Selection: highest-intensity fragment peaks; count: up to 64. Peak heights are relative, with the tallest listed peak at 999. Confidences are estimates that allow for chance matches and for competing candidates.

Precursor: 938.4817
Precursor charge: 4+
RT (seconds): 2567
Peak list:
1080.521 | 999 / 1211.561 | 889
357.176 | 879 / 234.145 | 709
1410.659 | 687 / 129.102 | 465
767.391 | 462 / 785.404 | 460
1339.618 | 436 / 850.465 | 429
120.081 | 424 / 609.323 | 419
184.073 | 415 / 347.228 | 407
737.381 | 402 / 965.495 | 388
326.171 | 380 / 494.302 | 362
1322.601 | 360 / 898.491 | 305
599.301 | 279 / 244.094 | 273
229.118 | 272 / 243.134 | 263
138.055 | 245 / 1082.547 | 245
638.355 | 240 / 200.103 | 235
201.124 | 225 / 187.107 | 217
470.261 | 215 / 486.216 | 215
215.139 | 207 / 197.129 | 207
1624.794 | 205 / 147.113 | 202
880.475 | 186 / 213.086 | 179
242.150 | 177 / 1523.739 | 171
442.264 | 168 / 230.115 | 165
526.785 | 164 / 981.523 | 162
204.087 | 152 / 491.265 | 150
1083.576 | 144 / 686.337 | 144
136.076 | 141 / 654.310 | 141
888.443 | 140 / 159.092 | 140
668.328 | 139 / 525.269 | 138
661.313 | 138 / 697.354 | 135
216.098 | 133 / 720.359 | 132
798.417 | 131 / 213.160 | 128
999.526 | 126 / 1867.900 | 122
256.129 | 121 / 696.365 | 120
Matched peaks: {"y1 +K": 147.113, "y2 +S": 234.145, "y3 +L": 347.228, "y4 +F": 494.302, "y5 +D": 609.323, "y6 +Q": 737.381, "y7 +L": 850.465, "y8 +D": 965.495, "y9 +D": 1080.521, "y10 +M": 1211.561, "y11 +Q": 1339.618, "y12 +A": 1410.659, "y13 +L": 1523.739, "y14 +T": 1624.794, "b2 +LD": 229.118, "b3 +Q": 357.176, "b4 +I": 470.261, "b5 +E": 599.301, "b6 +S": 686.337, "b7 +V": 785.404, "b8 +I": 898.491, "b9 +T": 999.526, "y1-H2O": 129.102, "y6-NH3": 720.359, "y11-NH3": 1322.601, "y11-H2O 2+": 661.313, "b6-H2O": 668.328, "b7-H2O": 767.391, "b8-H2O": 880.475, "b9-H2O": 981.523, "a2": 201.124, "a4": 442.264, "SV internal": 187.107, "IT-H2O internal": 197.129, "AQ internal": 200.103, "VI internal": 213.160, "IT internal": 215.139, "NT internal": 216.098, "TQ internal": 230.115, "QI internal": 242.150, "IE internal": 243.134, "DQ internal": 244.094, "DQIE internal": 486.216, "Imm-F": 120.081}
Candidates, best first:
  LDQIESVITATSANTQLVLETLAQMDDLQDFLSK 99%
Elemental formula: C162H268N40O59S | Calculated mass: 3749.8921 Da | Mass error: +1.5 ppm | Backbone bonds with an ion: 22 of 33 | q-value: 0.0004

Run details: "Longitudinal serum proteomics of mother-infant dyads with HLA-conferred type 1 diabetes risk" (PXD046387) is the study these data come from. Sample origin: Homo sapiens. Recorded for this sample: material: serum; clinical group: HLA-conferred type 1 diabetes risk; time: time of delivery. The protease used was trypsin. MS2 spectra: HCD, acquired on Q Exactive HF.